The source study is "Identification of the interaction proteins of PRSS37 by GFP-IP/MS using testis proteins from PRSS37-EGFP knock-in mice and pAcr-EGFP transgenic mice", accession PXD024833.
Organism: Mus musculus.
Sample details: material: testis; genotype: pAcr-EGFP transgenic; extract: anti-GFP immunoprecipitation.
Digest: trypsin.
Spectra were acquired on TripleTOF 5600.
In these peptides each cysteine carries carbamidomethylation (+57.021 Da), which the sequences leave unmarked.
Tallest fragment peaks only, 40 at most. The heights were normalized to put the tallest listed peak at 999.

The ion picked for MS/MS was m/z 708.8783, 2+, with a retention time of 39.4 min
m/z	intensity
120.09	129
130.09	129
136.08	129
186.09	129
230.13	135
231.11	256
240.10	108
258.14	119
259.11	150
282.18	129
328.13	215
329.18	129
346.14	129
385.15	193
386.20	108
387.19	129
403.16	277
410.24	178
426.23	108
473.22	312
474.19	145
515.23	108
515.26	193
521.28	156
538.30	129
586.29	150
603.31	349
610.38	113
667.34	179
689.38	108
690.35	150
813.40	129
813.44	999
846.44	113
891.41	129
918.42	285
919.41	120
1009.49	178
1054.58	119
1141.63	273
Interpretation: QFSGALPLAQQEK (confidence 90%)
Chemical formula: C63H101N17O20 | Calculated monoisotopic mass: 1415.7409 Da | Mass error: +0.8 ppm | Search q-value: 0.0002 | From protein: Centrosomal protein of 290 kDa (Cep290, Q6A078) | Stretches of unproven order: Q1-F2, G4-L6, P7-L8, A9-K13
Ions assigned:
603.31 y5
813.44 y7
1054.58 y10
1141.63 y11
386.20 y3-H2O
387.19 y3-NH3
259.11 b2-NH3
346.14 b3-NH3
403.16 b4-NH3
473.22 b5-H2O
474.19 b5-NH3
586.29 b6-H2O
282.18 internal-ALP
410.24 internal-PLAQ
667.34 internal-PLAQQE